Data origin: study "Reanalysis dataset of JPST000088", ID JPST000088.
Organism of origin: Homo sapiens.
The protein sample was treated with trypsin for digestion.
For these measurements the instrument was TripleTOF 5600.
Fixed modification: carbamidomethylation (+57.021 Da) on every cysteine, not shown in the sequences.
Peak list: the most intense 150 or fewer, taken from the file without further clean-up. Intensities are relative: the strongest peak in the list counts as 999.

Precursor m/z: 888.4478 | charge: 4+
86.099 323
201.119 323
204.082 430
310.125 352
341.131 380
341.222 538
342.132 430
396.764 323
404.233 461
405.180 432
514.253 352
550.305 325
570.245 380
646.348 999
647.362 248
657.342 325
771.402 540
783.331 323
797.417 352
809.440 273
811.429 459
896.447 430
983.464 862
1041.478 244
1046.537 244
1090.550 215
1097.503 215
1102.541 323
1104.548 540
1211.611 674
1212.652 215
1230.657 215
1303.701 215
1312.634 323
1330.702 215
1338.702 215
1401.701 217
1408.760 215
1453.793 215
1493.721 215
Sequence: ILNDVQDRFEVNISELPDEIDISSYIEQTR [60%] / none of these [40%]
Fragment matches: 86.099 [imm(L/I)] | 341.222 [b3] | 342.132 [PDE internal] | 404.233 [y3] | 570.245 [PDEID internal] | 646.348 [y5] | 896.447 [y7] | 983.464 [y8] | 1102.541 [y19-H2O++] | 1211.611 [y10] | 1312.634 [b11-NH3]